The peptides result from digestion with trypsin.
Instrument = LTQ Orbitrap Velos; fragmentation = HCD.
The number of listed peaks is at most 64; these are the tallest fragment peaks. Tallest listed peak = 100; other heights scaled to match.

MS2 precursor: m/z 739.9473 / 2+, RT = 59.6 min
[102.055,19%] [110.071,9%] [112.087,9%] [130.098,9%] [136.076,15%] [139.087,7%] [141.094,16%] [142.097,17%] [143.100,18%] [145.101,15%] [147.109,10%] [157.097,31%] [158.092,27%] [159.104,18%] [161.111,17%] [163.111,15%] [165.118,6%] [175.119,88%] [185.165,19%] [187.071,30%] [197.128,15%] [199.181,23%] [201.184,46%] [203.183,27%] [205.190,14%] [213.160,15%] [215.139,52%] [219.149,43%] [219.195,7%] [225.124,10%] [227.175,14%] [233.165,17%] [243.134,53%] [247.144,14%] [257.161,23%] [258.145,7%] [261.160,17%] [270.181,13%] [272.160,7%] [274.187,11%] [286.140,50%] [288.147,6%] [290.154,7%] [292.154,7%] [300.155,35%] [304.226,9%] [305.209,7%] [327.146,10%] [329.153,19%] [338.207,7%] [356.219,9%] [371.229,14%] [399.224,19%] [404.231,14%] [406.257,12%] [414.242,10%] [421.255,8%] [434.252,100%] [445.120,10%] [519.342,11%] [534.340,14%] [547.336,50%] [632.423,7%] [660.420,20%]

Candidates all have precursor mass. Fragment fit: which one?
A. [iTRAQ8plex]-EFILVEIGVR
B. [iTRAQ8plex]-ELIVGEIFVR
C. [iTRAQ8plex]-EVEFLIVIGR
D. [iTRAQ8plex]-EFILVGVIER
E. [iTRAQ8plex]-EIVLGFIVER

B
b and y ions with a match: 3 for A, 7 for B, 2 for C, 2 for D and 3 for E.

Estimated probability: 99%
Matched peaks: 175.119 [y1], 274.187 [y2], 421.255 [y3], 534.340 [y4], 434.252 [b1], 547.336 [b2], 660.420 [b3], 158.092 [y1-NH3], 257.161 [y2-NH3], 404.231 [y3-NH3], 406.257 [a1], 519.342 [a2], 632.423 [a3], 270.181 [internal IVG], 286.140 [internal VGE], 300.155 [internal GEI], 399.224 [internal IVGE], 102.055 [Imm-E], 112.087 [Imm-R-NH3], 305.209 [whole tag]